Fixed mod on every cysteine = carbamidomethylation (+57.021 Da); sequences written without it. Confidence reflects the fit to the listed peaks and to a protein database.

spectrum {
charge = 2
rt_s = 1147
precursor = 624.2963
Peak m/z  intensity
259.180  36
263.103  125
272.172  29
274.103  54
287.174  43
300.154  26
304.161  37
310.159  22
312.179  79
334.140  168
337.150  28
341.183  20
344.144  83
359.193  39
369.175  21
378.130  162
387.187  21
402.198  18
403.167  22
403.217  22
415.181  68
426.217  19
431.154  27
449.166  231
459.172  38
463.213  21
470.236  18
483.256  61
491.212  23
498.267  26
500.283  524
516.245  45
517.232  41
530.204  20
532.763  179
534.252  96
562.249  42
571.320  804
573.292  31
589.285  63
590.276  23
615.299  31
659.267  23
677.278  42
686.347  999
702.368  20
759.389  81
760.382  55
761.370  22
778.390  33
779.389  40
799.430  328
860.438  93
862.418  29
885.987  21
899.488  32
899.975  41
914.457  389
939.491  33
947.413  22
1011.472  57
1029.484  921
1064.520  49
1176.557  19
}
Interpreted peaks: int(FD) at 263.103; int(LDA) at 300.154; y2 at 304.161; b3 at 334.140; int(DDL) at 344.144; int(FDD) at 378.130; int(DLDA) at 415.181; b4-H2O at 431.154; b4 at 449.166; int(DDLD) at 459.172; y4-NH3 at 483.256; int(FDDL) at 491.212; y4 at 500.283; a5 at 534.252; b5 at 562.249; y5 at 571.320; parent-H2O(2+) at 615.299; b6-H2O at 659.267; b6 at 677.278; y6 at 686.347; y7 at 799.430; y8 at 914.457; y9-H2O at 1011.472; y9 at 1029.484; y10 at 1176.557
First choice: AFDDLDAPVER [very strong]
PTMs: none
Elemental formula: C54H82N14O20
Calculated monoisotopic mass: 1246.5830 Da
Precursor error: -4.0 ppm
Explained intensity: 78%
Cleavages seen: 8 of 10
Neutral mass: 1246.578 Da
Residues whose order the peaks leave open: P8-V9, E10-R11

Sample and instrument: Taxonomy: Myxococcus xanthus. Sample conditions: material: cells; treatment: biotin 100 µM and cephalexin 35 µg/ml; time: 4 h; medium: 1% CTT liquid medium; extract: streptavidin enrichment of biotinylated proteins, on-bead tryptic digest. Peptides were generated by digestion with trypsin. Spectra from Orbitrap Exploris 480, fragmentation method HCD.